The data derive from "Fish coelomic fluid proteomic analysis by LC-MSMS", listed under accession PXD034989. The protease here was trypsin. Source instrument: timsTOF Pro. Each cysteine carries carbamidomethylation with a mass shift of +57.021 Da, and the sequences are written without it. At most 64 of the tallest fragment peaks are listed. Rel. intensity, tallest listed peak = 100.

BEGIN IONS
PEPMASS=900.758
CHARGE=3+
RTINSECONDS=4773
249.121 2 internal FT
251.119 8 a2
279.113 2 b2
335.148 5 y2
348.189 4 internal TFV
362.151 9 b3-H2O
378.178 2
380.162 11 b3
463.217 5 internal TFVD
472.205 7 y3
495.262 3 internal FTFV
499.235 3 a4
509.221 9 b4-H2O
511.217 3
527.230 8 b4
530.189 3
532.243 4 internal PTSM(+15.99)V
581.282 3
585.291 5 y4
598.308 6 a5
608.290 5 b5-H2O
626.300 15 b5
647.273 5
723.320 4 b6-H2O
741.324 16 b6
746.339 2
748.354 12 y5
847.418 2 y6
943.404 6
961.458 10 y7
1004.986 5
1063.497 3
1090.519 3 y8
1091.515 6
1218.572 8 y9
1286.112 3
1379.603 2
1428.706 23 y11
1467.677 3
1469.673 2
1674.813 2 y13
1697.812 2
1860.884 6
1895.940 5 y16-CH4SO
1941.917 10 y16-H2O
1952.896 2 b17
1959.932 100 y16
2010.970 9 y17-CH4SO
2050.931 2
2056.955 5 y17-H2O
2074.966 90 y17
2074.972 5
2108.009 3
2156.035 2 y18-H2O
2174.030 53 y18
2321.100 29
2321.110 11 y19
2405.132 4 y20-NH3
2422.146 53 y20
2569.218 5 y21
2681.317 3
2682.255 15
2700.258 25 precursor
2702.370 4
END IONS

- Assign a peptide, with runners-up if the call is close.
  MFTFVDPTSM(+15.99)VPLQENVYIHCR, almost certain

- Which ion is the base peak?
  m/z 1959.932 is y16: the last 16 residues (PTSMVPLQENVYIHCR), charge 1+.